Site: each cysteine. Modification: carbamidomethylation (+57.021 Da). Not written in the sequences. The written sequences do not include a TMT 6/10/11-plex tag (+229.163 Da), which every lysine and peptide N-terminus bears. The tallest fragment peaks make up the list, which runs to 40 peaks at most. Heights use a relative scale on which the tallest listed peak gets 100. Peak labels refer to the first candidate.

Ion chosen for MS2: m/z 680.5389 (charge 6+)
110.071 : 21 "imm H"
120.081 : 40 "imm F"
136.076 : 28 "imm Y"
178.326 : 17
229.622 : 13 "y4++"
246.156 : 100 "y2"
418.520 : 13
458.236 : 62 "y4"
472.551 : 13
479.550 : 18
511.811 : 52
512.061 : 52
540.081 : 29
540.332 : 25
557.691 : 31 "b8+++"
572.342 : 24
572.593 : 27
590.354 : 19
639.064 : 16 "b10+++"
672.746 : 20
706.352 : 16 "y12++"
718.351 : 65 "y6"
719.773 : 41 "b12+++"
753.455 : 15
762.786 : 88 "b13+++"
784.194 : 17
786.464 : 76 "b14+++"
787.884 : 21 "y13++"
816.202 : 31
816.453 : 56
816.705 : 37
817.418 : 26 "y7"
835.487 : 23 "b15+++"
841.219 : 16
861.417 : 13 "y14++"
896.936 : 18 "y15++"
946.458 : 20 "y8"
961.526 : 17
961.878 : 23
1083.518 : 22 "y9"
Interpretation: VITFHKKEPFELEAFYTNLHEVPYPDAR
Probability: 0.99
Mods: only the fixed ones | Precursor error: -1.8 ppm | Taxon: Homo sapiens

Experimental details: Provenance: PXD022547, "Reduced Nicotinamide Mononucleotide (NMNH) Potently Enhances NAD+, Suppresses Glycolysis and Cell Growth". organism=Homo sapiens. Sample conditions: material: cultured cells. The peptides result from digestion with trypsin. Mass spectrometer: Orbitrap Fusion Lumos. Fragmentation method: HCD.